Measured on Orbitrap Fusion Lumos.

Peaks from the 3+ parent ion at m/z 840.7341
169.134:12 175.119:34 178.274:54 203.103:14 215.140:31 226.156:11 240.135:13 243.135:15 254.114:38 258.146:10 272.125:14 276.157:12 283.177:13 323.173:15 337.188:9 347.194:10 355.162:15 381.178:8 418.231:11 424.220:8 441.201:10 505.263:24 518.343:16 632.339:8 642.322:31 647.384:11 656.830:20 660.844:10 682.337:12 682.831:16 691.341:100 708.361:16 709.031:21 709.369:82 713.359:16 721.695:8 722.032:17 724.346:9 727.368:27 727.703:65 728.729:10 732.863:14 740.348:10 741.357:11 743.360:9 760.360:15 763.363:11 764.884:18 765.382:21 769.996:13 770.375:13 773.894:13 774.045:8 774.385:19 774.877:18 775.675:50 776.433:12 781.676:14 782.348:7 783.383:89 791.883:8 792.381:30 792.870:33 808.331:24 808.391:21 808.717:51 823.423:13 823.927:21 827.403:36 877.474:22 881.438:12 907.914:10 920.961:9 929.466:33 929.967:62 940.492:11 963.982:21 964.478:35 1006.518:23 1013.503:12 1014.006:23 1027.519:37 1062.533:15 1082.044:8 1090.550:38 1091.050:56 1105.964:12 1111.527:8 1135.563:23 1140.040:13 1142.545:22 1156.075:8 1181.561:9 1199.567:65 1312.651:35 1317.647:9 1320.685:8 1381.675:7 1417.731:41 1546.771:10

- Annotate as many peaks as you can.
  y(1) +R	175.12
y(4) +SKK	518.34
y(5) +E	647.38
y(6) +E	776.43
y(7) +T	877.47
y(8) +E	1006.52
y(9) +E	1135.56
y(10)^2+ +K	632.34
y(11) +G	1320.69
y(11)^2+	660.84
y(12) +P	1417.73
y(12)^2+	709.37
y(13) +E	1546.77
y(13)^2+	773.89
y(14)^2+ +V	823.42
y(16)^2+ +PD	929.47
b(2) +LE	243.14
y(13)-H2O^2+	764.88
y(13)-NH3^2+	765.38
y(16)-NH3^2+	920.96
y(17)-H3PO4^2+	963.98
y(18)-H3PO4^2+	1013.50
y(20)-H3PO4^2+	1090.55
a(2)	215.14
internal-PGK	283.18
internal-PDVE	441.20
y(13)^2+ iso1	774.39
y(13)^2+ iso2	774.88
y(14)^2+ iso1	823.93
y(16)^2+ iso1	929.97
y(17)-H3PO4^2+ iso1	964.48
y(18)-H3PO4^2+ iso1	1014.01
y(20)-H3PO4^2+ iso1	1091.05

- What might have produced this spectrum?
  LEGPVS(ph)PDVEPGKEETEESKKR
Match confidence: 99%

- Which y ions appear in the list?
  y1, y4, y5, y6, y7, y8, y9, y10, y11, y12, y13, y14 and y16.

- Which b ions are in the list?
  b2.

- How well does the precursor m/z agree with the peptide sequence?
  m/z calculated: 840.7337. Resulting error: +0.5 ppm.

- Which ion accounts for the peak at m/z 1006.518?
  Ion y(8) is the peak at m/z 1006.518: the last 8 residues (ETEESKKR), charge 1+.